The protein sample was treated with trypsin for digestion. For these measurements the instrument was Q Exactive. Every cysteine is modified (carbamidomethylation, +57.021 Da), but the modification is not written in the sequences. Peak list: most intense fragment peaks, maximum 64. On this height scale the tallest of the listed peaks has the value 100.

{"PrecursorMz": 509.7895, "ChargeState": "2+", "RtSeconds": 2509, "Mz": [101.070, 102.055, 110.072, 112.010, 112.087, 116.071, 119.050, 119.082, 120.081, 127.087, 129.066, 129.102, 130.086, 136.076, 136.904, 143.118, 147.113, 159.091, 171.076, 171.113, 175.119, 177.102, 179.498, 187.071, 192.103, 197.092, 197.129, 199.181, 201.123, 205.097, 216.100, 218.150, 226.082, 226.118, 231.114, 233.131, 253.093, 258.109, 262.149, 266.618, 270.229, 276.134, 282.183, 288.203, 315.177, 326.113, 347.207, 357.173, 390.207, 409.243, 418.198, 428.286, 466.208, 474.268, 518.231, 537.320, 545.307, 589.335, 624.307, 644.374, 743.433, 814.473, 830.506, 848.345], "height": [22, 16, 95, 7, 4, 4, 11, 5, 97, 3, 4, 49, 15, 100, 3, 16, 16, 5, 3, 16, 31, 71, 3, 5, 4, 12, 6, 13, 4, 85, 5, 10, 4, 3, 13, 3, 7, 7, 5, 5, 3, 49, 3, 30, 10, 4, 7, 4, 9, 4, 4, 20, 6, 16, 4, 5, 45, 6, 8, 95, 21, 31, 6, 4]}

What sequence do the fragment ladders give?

The precursor is at m/z 509.7895, its charge is 2+, and its neutral mass is 1017.564 Da.

y ladder, starting at 19.018 for water plus a proton, read from the C-terminus:
y1 175.119: +156.101 = R
y2 288.203: +113.084 = L/I
y? 644.374: +356.171 = a gap that this step does not resolve
y? 743.433: +99.059 = V
y? 814.473: +71.040 = A
Intact peptide (MH+) less the final y ion: 204.10 = a gap that fits F + G (order open)

In the b series, reading runs from the N-terminus and begins at a proton (1.007):
b2 205.097: +204.090 = a gap that fits F + G (order open)
b3 276.134: +71.037 = A
b5 474.268: +198.134 = tentatively V + V
b6 545.307: +71.039 = A

Joining the ladders at b 474.268 and y 644.374: 99.06 = V
Joining the ladders at b 545.307 and y 288.203: 186.07 = a gap that fits W, or A + D, or E + G (order open)

Reading, N- to C-terminus: [204.090 Da]AVVA[186.07 Da]LR (unresolved stretches are given as masses). L is written for L/I.

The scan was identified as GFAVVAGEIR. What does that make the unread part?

GF weighs 204.090, for the gap of 204.090.
GE weighs 186.064, for the gap of 186.07.
Peptide mass: 1017.561 Da (calculated).

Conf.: high
Fragment annotation:
101.07	int(AG-CO)
102.06	Imm-E
112.09	Imm-R-NH3
120.08	Imm-F
129.07	int(AG)
143.12	int(AV-CO)
171.11	int(AV)
175.12	y1
177.10	a2
187.07	int(GE)
205.10	b2
258.11	int(AGE)
276.13	b3
288.20	y2
474.27	b5
545.31	b6
644.37	y6
743.43	y7
814.47	y8